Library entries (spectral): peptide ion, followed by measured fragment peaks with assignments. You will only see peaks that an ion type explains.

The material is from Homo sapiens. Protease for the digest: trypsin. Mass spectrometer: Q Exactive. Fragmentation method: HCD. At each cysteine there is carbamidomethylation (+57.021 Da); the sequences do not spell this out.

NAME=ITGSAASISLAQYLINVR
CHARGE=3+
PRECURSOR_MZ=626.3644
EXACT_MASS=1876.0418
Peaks
136.078;719 immonium Y
175.121;279 y1
187.146;260 a2
215.141;313 b2
274.192;132 y2
501.320;815 y4
570.295;299 b7-H2O
614.405;789 y5
777.472;999 y6
788.417;119 b9
888.494;257 y7-NH3
905.539;674 y7
959.537;166 y8-NH3
976.568;511 y8
1082.593;100 b12-H2O
$$$$
Match probability: 0.99

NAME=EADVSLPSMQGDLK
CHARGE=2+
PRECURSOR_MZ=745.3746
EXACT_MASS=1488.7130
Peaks
129.104;96 y1-H2O
147.115;75 y1
173.094;71 a2
183.078;77 b2-H2O
187.112;88 internal VS
201.092;46 b2
260.200;44 y2
298.106;225 b3-H2O
302.140;40 internal DVS
316.118;263 b3
387.193;80 a4
397.174;63 b4-H2O
415.191;37 b4
432.256;70 y4
438.221;43 y8^2
444.194;40 internal PSMQ
484.210;102 b5-H2O
502.222;50 b5
560.313;50 y5
615.303;28 b6
616.247;137 internal PSMQGD
691.348;45 y6
778.384;50 y7
857.434;38 y8-H2O
858.414;28 y8-NH3
875.441;999 y8
988.528;134 y9
1075.558;306 y10
1289.658;41 y12
$$$$
Match probability: 0.99

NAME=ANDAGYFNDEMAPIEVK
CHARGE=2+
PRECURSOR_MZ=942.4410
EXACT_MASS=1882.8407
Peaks
136.077;257 immonium Y
147.115;171 y1
186.089;207 b2
246.183;158 y2
301.118;588 b3
340.192;180 internal PIE
357.215;129 y3-H2O
375.225;201 y3
585.369;999 y5
656.412;277 y6
787.451;180 y7
1031.508;204 y9
1145.584;380 y10
1292.639;600 y11
1455.686;157 y12
1491.658;171 b14-H2O
1492.645;203 b14-NH3
1512.702;298 y13
$$$$
Match probability: 0.99

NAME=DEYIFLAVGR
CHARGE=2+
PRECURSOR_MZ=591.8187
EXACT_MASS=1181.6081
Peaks
84.045;196 immonium E-H2O
86.097;999 immonium L/I
88.041;54 a1
102.056;139 immonium E
120.082;263 immonium F
136.077;722 immonium Y
175.121;142 y1
217.084;176 a2
245.080;380 b2
402.252;108 y4
408.145;175 b3
515.335;140 y5
662.408;455 y6
775.490;193 y7
938.558;111 y8
$$$$
Match probability: 0.99